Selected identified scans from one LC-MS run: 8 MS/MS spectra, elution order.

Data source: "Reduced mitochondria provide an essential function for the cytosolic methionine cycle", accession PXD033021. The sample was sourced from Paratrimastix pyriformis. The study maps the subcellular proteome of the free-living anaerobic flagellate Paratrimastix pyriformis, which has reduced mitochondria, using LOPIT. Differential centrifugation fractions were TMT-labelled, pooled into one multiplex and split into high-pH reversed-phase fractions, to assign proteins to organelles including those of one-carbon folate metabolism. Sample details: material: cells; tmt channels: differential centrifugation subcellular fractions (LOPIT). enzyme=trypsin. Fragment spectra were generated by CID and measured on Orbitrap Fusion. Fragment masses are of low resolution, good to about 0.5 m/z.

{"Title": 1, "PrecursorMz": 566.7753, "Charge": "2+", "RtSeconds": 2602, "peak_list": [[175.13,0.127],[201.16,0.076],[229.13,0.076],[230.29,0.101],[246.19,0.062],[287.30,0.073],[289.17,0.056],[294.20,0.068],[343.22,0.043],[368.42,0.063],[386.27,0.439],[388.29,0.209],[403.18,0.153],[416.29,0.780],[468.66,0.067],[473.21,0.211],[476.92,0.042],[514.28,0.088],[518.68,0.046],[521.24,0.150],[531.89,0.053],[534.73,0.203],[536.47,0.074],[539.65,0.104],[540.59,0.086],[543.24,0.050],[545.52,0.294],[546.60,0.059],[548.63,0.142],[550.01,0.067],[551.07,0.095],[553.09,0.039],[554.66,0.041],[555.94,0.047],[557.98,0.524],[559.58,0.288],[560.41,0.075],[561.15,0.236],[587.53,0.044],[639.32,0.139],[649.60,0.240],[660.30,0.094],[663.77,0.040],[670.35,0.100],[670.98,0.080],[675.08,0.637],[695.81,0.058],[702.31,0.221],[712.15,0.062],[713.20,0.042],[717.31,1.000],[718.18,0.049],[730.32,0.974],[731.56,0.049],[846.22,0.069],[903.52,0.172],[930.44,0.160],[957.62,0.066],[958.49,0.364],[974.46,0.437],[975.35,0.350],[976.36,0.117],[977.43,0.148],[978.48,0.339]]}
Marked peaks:
  175.13 y1
  287.30 b1
  289.17 y2-NH3
  388.29 a2
  403.18 y3
  416.29 b2
  473.21 b3
  557.98 precursor-H2O++
  660.30 y5
  702.31 a5
  717.31 y6
  718.18 y6 13C
  730.32 b5
  930.44 a7
  958.49 b7
Top hit: [TMT6plex]-GEGPC[Carbamidomethyl]PMR
Match confidence: 0.95
PTMs: a TMT 6/10/11-plex tag on the N-terminus and carbamidomethylation on C5; Precursor error: -0.7 ppm; From protein: Uncharacterized protein (PAPYR_652, A0ABQ8UVQ0); Protein's organism: Paratrimastix pyriformis; Observed mass: 1131.536 Da

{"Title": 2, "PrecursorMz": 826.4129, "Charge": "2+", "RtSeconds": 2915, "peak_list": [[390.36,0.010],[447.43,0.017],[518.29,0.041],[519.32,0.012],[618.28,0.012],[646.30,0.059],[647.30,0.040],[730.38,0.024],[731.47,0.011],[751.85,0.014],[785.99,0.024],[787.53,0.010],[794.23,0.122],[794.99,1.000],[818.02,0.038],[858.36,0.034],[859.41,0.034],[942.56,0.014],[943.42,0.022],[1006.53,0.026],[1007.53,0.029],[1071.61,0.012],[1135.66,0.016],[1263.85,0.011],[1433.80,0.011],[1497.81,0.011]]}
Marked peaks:
  646.30 b4
  794.23 y5
  858.36 b6
  1006.53 y7
Top hit: [TMT6plex]-C[Carbamidomethyl]GAQPDM[Oxidation]EAAK[TMT6plex]
Match confidence: 0.99
PTMs: a TMT 6/10/11-plex tag on the N-terminus, carbamidomethylation on C1, oxidation on M7 and a TMT 6/10/11-plex tag on K11; Precursor error: +0.1 ppm; Observed mass: 1650.811 Da

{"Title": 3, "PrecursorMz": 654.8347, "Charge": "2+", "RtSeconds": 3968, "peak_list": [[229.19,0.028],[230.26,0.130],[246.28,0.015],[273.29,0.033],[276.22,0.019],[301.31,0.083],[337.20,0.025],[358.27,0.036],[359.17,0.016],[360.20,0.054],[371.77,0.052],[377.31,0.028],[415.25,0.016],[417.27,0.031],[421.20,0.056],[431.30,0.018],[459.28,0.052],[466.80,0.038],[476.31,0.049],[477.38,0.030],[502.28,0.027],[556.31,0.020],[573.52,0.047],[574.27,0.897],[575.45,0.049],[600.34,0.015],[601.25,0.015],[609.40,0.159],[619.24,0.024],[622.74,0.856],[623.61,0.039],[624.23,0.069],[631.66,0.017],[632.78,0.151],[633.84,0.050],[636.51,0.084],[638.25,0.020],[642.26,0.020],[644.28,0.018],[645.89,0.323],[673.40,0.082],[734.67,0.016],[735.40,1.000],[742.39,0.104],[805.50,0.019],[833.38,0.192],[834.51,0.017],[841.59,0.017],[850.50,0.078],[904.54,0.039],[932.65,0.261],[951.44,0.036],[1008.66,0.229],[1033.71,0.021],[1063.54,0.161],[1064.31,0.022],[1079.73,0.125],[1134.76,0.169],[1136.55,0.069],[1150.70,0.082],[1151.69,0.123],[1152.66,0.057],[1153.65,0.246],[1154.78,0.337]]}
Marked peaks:
  229.19 y2-NH3
  246.28 y2
  273.29 a1
  301.31 b1
  358.27 b2
  360.20 y3-NH3
  377.31 y3
  476.31 y4
  574.27 b4
  575.45 b4 13C
  619.24 y5-NH3
  636.51 y5
  645.89 precursor-H2O++
  673.40 b5
  735.40 y6
  833.38 b6 or y7-NH3
  850.50 y7
  904.54 a7
  932.65 b7
  951.44 y8
  1008.66 y9
  1063.54 b8
  1134.76 b9
Top hit: [TMT6plex]-AGTDVC[Carbamidomethyl]VMAR
Match confidence: 0.99
PTMs: a TMT 6/10/11-plex tag on the N-terminus and carbamidomethylation on C6; Precursor error: +1.5 ppm; From protein: RING3 protein (PAPYR_8062, A0ABQ8UEW8); Protein's organism: Paratrimastix pyriformis; Observed mass: 1307.655 Da

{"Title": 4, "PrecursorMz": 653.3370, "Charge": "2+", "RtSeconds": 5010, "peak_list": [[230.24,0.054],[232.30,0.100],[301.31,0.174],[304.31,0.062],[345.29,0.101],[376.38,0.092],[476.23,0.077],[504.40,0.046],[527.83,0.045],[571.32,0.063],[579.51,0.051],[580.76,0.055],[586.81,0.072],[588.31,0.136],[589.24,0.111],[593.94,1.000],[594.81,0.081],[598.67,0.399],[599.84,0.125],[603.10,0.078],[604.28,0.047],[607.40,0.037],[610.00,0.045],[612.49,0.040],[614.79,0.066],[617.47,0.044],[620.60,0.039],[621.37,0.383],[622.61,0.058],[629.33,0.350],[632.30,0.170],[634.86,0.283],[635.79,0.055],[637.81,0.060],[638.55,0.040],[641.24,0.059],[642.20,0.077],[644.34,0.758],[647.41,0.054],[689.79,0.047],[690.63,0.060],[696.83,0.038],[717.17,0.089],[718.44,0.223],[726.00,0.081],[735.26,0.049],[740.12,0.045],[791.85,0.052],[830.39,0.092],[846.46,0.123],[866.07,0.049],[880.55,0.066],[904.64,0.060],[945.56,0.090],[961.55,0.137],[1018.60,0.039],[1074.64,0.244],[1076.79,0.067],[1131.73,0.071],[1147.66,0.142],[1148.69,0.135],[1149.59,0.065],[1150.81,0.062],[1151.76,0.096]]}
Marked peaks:
  232.30 y2
  345.29 b1
  476.23 b2
  588.31 y5
  644.34 precursor-H2O++
  718.44 b4
  830.39 y7
  846.46 b5
  945.56 b6
  961.55 y8
  1074.64 b7
  1131.73 b8
Top hit: [TMT6plex]-DMLEQVEGR
Match confidence: 0.99
PTMs: a TMT 6/10/11-plex tag on the N-terminus; Precursor error: -0.2 ppm; From protein: V-type proton ATPase subunit a (PAPYR_10425, A0ABQ8U8U1); Protein's organism: Paratrimastix pyriformis; Observed mass: 1304.659 Da

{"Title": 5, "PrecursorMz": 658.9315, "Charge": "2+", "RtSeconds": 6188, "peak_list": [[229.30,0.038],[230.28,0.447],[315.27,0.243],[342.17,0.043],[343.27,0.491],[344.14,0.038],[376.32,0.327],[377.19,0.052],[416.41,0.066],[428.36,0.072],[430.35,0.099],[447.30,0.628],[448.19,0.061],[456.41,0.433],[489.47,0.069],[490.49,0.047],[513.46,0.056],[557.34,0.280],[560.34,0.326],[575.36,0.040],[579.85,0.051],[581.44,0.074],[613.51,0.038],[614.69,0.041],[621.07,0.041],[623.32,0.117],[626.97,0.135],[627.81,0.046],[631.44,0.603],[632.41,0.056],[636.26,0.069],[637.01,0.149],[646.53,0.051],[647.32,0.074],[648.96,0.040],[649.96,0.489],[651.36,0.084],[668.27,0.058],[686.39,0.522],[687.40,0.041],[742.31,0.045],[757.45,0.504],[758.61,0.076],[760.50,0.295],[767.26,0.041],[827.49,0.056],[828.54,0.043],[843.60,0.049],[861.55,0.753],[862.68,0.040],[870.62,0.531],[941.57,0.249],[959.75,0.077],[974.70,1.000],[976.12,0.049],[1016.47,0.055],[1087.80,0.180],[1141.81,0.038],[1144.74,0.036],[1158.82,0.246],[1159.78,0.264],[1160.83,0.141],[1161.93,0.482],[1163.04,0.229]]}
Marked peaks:
  315.27 a1
  343.27 b1
  376.32 y1
  377.19 y1 13C
  428.36 a2
  430.35 y2-NH3
  447.30 y2
  448.19 y2 13C
  456.41 b2
  557.34 b3
  560.34 y3
  631.44 y4
  632.41 y4 13C
  649.96 precursor-H2O++
  686.39 b4
  687.40 b4 13C
  757.45 b5
  758.61 b5 13C
  760.50 y5
  843.60 y6-H2O
  861.55 y6
  862.68 y6 13C
  870.62 b6
  941.57 b7
  974.70 y7
Top hit: [TMT6plex]-ILTEAIAK[TMT6plex]
Match confidence: 0.99
PTMs: a TMT 6/10/11-plex tag on the N-terminus and a TMT 6/10/11-plex tag on K8; Precursor error: +0.3 ppm; From protein: phosphopyruvate hydratase (PAPYR_1396, A0SNX4); Protein's organism: Paratrimastix pyriformis; Observed mass: 1315.848 Da

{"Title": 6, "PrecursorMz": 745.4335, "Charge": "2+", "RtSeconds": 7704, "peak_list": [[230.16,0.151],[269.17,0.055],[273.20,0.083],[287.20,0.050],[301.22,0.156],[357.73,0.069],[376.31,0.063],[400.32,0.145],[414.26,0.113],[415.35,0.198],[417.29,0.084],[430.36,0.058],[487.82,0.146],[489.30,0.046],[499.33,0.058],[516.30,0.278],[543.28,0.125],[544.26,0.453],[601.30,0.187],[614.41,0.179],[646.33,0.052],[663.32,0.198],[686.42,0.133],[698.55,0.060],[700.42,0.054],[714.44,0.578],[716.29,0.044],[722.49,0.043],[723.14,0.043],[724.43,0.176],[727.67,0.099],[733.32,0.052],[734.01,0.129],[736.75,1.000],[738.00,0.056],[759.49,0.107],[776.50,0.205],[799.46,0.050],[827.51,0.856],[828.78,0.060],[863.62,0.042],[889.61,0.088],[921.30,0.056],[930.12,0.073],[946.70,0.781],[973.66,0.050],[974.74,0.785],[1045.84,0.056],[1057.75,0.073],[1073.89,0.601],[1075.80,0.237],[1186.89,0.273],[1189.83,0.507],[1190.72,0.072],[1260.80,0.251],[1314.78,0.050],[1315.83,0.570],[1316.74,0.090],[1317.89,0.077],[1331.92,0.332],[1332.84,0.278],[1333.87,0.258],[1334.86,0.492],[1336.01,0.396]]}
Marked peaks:
  273.20 a1
  287.20 y2-NH3
  301.22 b1
  400.32 y3-NH3
  415.35 b2
  417.29 y3
  499.33 y4-NH3
  516.30 y4 or a3
  544.26 b3
  601.30 b4
  646.33 y5-NH3
  663.32 y5
  686.42 a5
  714.44 b5
  736.75 precursor-H2O++
  759.49 y6-NH3
  776.50 y6
  799.46 a6
  827.51 b6
  889.61 y7
  946.70 y8
  974.74 b7
  1057.75 y9-H2O
  1073.89 b8
  1075.80 y9
  1186.89 b9
  1189.83 y10
  1190.72 y10 13C
  1315.83 b10
  1316.74 b10 13C
Top hit: [TMT6plex]-ANEGLLFVLER
Match confidence: 0.99
PTMs: a TMT 6/10/11-plex tag on the N-terminus; Precursor error: +1.4 ppm; From protein: FACT complex subunit SSRP1 (PAPYR_2412, A0ABQ8UTF3); Protein's organism: Paratrimastix pyriformis; Observed mass: 1488.852 Da

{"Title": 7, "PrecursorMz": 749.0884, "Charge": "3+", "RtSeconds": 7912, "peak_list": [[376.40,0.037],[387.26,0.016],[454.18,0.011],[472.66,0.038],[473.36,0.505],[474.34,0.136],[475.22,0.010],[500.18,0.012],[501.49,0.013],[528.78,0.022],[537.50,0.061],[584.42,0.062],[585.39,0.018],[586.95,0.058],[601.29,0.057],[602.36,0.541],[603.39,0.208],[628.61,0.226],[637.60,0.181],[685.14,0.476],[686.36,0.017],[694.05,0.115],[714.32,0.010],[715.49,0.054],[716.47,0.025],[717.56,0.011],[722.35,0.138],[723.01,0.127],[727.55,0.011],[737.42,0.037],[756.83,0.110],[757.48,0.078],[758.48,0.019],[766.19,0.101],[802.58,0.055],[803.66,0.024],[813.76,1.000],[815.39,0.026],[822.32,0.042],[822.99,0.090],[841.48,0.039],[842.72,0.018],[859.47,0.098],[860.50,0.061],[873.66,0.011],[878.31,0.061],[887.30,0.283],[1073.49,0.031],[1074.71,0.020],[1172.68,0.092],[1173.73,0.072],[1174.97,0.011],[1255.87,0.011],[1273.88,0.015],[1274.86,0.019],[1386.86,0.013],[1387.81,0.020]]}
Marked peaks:
  376.40 y1
  473.36 y2
  474.34 y2 13C
  584.42 y3-H2O
  585.39 y3-H2O 13C
  602.36 y3
  603.39 y3 13C
  628.61 b9-H2O++
  637.60 b9++
  685.14 b10-H2O++
  694.05 b10++
  715.49 y4
  716.47 y4 13C
  722.35 b11++
  756.83 b12-H2O++
  766.19 b12++
  802.58 y5
  803.66 y5 13C
  813.76 b13-H2O++
  841.48 y6-H2O
  859.47 y6
  860.50 y6 13C
  887.30 b14++
  1073.49 b7
  1172.68 y9 or b8
Top hit: [TMT6plex]-IWTQDEAVTLGSIEPK[TMT6plex]
Match confidence: 0.99
PTMs: a TMT 6/10/11-plex tag on the N-terminus and a TMT 6/10/11-plex tag on K16; Precursor error: +1.2 ppm; From protein: Nucleolar protein 10 (PAPYR_9278, A0ABQ8UDI8); Protein's organism: Paratrimastix pyriformis; Observed mass: 2244.243 Da

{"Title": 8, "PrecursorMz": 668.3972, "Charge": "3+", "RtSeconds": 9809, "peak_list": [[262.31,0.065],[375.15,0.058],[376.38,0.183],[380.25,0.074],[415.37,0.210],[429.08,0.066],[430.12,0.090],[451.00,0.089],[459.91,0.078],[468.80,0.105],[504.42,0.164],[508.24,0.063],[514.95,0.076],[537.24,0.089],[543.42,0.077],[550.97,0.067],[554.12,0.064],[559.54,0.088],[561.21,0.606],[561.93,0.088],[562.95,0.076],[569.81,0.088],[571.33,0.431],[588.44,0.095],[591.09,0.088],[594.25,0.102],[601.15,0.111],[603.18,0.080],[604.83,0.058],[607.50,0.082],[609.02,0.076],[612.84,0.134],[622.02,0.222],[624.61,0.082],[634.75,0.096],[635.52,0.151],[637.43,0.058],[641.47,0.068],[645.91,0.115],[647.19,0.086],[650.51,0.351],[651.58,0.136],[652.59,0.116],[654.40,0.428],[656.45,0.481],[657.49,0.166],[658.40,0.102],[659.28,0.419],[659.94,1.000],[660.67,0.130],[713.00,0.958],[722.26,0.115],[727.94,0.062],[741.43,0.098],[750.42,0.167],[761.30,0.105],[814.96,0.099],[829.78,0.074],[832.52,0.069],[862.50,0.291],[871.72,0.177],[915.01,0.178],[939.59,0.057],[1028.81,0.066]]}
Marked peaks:
  262.31 y2
  375.15 y3
  504.42 y4
  561.21 y5
  571.33 b8++
  622.02 b9++
  713.00 b11-H2O++
  722.26 b11++
  750.42 b12++
  761.30 y7
  814.96 b13++
  862.50 y8
  871.72 b14++
  915.01 b15++
  1028.81 b7
Top hit: [TMT6plex]-YLPLLAQLTTVGEISR
Match confidence: 0.90
PTMs: a TMT 6/10/11-plex tag on the N-terminus; Precursor error: +1.6 ppm; From protein: Glucosamine 6-phosphate N-acetyltransferase (PAPYR_4182, A0ABQ8UQG8); Protein's organism: Paratrimastix pyriformis; Observed mass: 2002.170 Da